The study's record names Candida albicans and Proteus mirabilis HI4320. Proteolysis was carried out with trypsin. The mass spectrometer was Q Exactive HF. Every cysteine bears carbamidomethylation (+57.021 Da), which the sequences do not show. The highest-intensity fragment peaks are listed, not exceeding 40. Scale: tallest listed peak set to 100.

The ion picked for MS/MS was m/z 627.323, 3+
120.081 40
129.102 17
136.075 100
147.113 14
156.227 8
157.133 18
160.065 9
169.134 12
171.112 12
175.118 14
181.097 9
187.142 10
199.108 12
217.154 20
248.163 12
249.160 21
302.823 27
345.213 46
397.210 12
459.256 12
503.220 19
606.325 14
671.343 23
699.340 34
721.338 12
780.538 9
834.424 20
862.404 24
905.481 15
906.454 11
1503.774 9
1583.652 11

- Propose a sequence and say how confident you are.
  1. GSSRDPVYLALDFNPTK (99%)

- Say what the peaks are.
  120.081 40 F immonium
129.102 17 y1-H2O
136.075 100 Y immonium
147.113 14 y1
156.227 8 ?
157.133 18 ?
160.065 9 ?
169.134 12 ?
171.112 12 internal PT-CO
175.118 14 ?
181.097 9 internal PT-H2O
187.142 10 ?
199.108 12 internal PT
217.154 20 ?
248.163 12 y2
249.160 21 ?
302.823 27 ?
345.213 46 y3
397.210 12 ?
459.256 12 y4
503.220 19 b5
606.325 14 y5
671.343 23 a7
699.340 34 b7
721.338 12 ?
780.538 9 ?
834.424 20 ?
862.404 24 b8
905.481 15 y8
906.454 11 ?
1503.774 9 ?
1583.652 11 ?

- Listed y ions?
  y1, y2, y3, y4, y5 and y8.